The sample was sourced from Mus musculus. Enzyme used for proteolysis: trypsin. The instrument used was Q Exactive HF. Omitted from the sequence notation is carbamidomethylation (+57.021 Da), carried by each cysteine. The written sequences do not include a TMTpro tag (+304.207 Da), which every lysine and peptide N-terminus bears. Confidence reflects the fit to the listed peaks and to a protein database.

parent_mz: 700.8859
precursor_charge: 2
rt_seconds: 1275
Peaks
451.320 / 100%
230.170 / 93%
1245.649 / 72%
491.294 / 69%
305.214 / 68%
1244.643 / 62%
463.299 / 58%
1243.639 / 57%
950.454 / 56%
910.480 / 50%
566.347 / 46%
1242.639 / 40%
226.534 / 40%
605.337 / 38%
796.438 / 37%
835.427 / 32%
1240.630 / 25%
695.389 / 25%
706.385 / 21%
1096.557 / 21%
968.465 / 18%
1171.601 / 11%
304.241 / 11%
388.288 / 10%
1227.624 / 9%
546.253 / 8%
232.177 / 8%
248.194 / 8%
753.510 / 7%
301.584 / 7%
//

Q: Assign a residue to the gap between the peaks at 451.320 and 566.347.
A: Subtraction gives 115.027, which matches the residue mass of aspartate (D) (115.027).

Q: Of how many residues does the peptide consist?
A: 7 residues in total.

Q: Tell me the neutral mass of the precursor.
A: 1399.757 Da, where the mass equals 2 times (m/z − 1.00728).

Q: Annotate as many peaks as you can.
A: y1 +K = 451.320 | y2 +D = 566.347 | y6 = 910.480 | b1 +W = 491.294 | b5 = 835.427 | b6 +D = 950.454 | a1 = 463.299 | tag ion = 305.214

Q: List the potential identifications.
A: WADSADK
Reliability: 0.85

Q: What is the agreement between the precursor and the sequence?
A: theoretical_mz=700.8869; error=-1.4 ppm.

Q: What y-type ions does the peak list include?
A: y1, y2 and y6.